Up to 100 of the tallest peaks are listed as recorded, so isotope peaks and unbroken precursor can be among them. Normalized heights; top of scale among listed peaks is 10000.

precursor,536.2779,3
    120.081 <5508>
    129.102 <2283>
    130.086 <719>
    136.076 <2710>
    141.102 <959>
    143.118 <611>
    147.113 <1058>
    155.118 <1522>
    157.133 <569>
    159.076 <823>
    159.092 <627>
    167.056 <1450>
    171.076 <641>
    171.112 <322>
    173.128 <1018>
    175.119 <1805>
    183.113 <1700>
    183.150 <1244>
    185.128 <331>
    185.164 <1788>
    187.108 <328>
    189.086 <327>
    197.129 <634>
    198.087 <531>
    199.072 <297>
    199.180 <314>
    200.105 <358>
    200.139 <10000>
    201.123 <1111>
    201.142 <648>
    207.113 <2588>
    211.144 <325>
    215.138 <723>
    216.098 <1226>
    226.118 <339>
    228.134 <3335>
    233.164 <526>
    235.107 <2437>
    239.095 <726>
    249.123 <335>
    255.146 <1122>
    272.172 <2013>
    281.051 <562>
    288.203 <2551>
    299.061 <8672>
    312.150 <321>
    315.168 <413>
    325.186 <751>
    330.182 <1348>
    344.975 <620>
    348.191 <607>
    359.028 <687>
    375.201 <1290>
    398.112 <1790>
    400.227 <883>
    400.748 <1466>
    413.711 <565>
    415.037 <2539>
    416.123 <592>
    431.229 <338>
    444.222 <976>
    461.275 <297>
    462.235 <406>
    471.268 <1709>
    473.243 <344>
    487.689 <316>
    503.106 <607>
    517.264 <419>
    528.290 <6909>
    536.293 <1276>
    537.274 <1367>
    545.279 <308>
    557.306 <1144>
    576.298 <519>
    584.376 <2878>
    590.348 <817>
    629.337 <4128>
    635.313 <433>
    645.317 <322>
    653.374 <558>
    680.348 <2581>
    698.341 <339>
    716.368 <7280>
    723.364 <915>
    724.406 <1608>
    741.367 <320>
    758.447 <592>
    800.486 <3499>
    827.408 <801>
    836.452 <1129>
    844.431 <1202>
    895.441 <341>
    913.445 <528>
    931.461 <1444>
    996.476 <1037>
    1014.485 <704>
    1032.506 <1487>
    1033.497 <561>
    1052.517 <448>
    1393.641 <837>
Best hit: NIFSITSQSTGAQPR
Confidence in the match: confident, 99%
Modified residues: none
Chemical formula: C68H111N21O24
Mass error: +0.5 ppm
Share of listed intensity explained: 53%
Backbone bonds with an ion: 13 of 14
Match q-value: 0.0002
Organism: Sordaria macrospora
Identified fragments:
mz,ion
120.08,imm. F
159.08,internal TG
171.08,internal TS-H2O
173.13,internal SI-CO
175.12,y1
183.11,internal SI-H2O
189.09,internal TS
197.13,internal IT-H2O
198.09,internal SQ-H2O
200.11,internal AQ
200.14,a2
201.12,internal SI
201.14,a2 iso1
207.11,internal FS-CO
215.14,internal IT
216.10,internal SQ
226.12,internal QP
228.13,b2
235.11,internal FS
255.15,y2-NH3
272.17,y2
315.17,y6^2
330.18,internal IFS-H2O
348.19,internal IFS
375.20,b3
400.23,y3
413.71,y8-H2O^2
444.22,b4-H2O
461.28,internal IFSI
462.24,b4
471.27,y4
528.29,y5
557.31,b5-H2O
629.34,y6
716.37,y7
827.41,y8-NH3
844.43,y8
913.45,y9-H2O
931.46,y9
1032.51,y10

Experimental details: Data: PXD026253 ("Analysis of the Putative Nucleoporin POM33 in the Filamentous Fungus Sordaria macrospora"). organism=Sordaria macrospora. The study asks which proteins interact with the putative nucleoporin POM33 in Sordaria macrospora, and whether it anchors the STRIPAK complex. TagRFP-T pulldowns from a POM33-TagRFP-T complemented deletion strain were compared with a free TagRFP-T control strain, with three biological replicates in two independent experiments, followed by label-free quantification. The sample: material: mycelium; medium: biomalt maize medium (BMM), liquid; time: 3 days growth; extract: anti-TagRFP-T pulldown, in-gel tryptic digest. The protease here was trypsin. The mass spectrometer used for acquisition was Q Exactive HF. Peaks come from MaxQuant's processed lists, in which most multiply charged fragments are given as 1+.